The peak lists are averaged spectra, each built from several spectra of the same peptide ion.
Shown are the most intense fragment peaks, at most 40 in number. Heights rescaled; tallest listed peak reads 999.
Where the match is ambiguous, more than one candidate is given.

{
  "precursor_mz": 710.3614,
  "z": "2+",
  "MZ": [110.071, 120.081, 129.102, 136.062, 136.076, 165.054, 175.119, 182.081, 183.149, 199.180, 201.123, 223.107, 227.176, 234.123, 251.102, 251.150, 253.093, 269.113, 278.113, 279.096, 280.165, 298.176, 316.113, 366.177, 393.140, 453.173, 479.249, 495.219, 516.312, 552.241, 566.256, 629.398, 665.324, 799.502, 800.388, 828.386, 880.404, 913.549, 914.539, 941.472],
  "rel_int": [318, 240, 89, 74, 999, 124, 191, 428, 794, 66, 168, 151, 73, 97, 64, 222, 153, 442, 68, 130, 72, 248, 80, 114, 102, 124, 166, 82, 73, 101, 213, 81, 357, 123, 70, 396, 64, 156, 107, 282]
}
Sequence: LHDEAVYLPISY [99%]
Formula: C67H98N14O20 | Monoisotopic mass: 1418.7082 Da | Share of listed intensity explained: 63% | Cleavages seen: 9 of 11 | Species: Escherichia coli
Annotated peaks:
imm. H 110.071
imm. Y 136.076
y1 182.081
internal IS 201.123
y2-18 251.102
b2 251.150
internal HD 253.093
y2 269.113
internal PIS-18 280.165
internal PIS 298.176
internal DEA 316.113
b3 366.177
internal HDEA 453.173
y4 479.249
b4 495.219
b5 566.256
b6 665.324
a7 800.388
b7 828.386
b8 941.472

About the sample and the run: Organism: Escherichia coli. Fragmentation by HCD.